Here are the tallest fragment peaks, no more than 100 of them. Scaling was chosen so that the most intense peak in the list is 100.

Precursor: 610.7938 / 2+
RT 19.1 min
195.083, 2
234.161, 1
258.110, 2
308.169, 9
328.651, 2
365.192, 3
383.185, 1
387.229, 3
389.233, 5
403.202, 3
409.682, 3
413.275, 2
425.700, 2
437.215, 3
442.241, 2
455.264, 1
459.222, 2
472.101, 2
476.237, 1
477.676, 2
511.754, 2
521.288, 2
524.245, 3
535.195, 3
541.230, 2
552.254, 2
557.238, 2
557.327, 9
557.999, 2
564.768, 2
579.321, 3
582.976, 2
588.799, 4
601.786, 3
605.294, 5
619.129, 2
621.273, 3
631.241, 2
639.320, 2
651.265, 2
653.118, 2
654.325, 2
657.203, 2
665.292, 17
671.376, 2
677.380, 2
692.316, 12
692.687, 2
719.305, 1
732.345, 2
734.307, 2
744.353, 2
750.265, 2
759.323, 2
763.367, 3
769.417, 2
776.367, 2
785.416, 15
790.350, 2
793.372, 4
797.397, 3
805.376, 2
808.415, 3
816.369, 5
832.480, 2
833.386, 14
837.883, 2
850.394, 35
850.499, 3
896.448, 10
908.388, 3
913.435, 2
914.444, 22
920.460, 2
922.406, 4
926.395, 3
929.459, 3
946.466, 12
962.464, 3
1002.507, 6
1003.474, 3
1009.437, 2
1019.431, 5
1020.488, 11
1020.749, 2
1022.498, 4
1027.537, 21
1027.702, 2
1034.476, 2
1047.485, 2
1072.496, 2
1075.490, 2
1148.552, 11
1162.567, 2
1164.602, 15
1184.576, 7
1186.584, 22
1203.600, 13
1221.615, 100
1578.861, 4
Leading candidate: AEGLGTSETAER
Chance of being right: 0.99
Runners-up: none
Modified residues: none
Calculated monoisotopic mass: 1219.5681 Da
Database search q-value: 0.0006
Protein match: Bcl-2/adenovirus E1B 19 kDa-interacting protein 2-like protein (BNIPL, Q7Z465)
Residues: 150-161
Measured neutral mass: 1219.573 Da
Ions assigned:
* 476.237 = y4
* 605.294 = y5
* 692.316 = y6
* 793.372 = y7
* 850.394 = y8
* 425.700 = y8 2+
* 1020.488 = y10
* 258.110 = b3
* 459.222 = y4-NH3
* 946.466 = y9-NH3
* 1003.474 = y10-NH3
* 601.786 = precursor-H2O 2+
Apparently also in the isolation window: GHLENNPALEK [z=2] - b4 437.215, y6 671.376, y7 785.416, y10 1164.602

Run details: Biological source: Homo sapiens. The sample: material: esophageal biopsy. Cleavage enzyme: trypsin. Analysis was carried out on timsTOF Pro 2.